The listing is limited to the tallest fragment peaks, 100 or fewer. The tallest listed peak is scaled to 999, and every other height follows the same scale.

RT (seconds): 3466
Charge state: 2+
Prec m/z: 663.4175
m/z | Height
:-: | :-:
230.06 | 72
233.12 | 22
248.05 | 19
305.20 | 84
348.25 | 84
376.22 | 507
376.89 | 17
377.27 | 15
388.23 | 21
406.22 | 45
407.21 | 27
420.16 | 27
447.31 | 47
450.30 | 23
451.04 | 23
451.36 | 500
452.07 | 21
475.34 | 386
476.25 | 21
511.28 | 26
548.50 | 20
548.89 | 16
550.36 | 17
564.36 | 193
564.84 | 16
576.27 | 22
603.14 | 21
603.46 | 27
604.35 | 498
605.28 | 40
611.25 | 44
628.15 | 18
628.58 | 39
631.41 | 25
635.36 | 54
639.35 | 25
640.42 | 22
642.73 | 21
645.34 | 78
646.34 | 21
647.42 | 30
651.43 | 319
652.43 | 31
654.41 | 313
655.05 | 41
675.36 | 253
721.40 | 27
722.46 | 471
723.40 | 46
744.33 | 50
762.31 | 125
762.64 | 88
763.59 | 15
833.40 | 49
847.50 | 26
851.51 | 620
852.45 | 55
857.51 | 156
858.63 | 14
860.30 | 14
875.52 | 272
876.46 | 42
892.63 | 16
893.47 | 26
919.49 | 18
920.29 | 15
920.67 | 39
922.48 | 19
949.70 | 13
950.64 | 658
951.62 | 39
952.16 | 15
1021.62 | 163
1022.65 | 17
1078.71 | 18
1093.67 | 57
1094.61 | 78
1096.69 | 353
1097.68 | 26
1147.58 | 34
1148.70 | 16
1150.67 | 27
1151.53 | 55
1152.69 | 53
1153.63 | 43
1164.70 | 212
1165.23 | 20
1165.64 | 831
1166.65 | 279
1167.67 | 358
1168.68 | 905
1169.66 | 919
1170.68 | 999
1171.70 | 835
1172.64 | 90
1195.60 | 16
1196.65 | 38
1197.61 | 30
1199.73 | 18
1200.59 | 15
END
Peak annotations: {"451.36": "y1", "564.36": "y2", "651.43": "y3", "722.46": "y4", "851.51": "y5", "950.64": "y6", "376.22": "b1", "475.34": "b2", "604.35": "b3", "675.36": "b4", "762.31": "b5", "875.52": "b6", "833.40": "y5-H2O", "744.33": "b5-H2O", "857.51": "b6-H2O", "348.25": "a1", "447.31": "a2", "576.27": "a3", "647.42": "a4", "847.50": "a6", "654.41": "precursor-H2O 2+", "476.25": "b2 isotope", "605.28": "b3 isotope", "652.43": "y3 isotope", "723.40": "y4 isotope", "852.45": "y5 isotope", "858.63": "b6-H2O isotope", "876.46": "b6 isotope", "951.62": "y6 isotope"}
Candidate: [TMTpro]-AVEASLK[TMTpro]
Assignment confidence: 99%
Other contenders: -
Error: -0.5 ppm | Intensity explained: 43% | From protein: L-fuco-beta-pyranose dehydrogenase (KY5_3612, A0A291QA16) | Location: 112-118 | Organism: Streptomyces formicae

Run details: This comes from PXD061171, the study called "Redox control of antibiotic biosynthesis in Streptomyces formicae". Origin (species): Streptomyces formicae. Protease for the digest: trypsin. Instrument: Orbitrap Eclipse (fragmentation by CID). Expect fragment mass errors of up to 0.5 m/z.